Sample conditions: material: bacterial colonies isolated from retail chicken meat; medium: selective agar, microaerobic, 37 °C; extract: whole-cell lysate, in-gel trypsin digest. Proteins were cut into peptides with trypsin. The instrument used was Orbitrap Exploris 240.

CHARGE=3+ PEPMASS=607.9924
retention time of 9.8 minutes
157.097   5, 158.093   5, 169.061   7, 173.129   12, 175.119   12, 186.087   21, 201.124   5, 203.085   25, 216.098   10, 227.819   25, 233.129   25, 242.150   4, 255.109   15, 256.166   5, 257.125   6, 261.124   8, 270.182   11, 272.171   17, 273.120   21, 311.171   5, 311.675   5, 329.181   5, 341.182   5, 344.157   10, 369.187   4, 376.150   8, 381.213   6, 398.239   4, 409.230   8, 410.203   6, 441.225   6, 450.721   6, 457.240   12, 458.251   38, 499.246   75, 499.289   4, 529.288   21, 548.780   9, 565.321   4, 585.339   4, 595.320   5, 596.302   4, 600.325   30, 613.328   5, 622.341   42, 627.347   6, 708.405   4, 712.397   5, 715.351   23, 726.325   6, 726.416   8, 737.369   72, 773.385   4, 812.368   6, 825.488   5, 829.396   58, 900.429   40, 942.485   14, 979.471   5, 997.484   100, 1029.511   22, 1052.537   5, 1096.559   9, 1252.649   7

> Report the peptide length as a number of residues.
17 residues in total.

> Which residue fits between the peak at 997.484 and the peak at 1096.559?
Gap 99.075: valine (V), residue mass 99.068.

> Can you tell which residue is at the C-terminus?
Residue: arginine (R).

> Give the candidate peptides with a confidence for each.
ISQQLGVVPYDGGVHPR (confidence 99%)

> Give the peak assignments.
ion	m/z
int. GV	157.097
y1-NH3	158.093
a2	173.129
y1	175.119
b2	201.124
int. SQ	216.098
int. PY-CO	233.129
int. QL	242.150
int. GVV	256.166
int. QQ	257.125
int. PY	261.124
int. LGV	270.182
y2	272.171
b3-H2O	311.171
y6^2	311.675
b3	329.181
int. SQQ	344.157
y7^2	369.187
int. PYD	376.150
int. QLGV	398.239
y3	409.230
y8^2	450.721
b4	457.240
y9^2	499.246
y10^2	548.780
y5	565.321
y6	622.341
b6	627.347
b7-H2O	708.405
b7	726.416
y7	737.369
b8	825.488
y8	900.429
y9-H2O	979.471
y9	997.484
y10	1096.559
y12	1252.649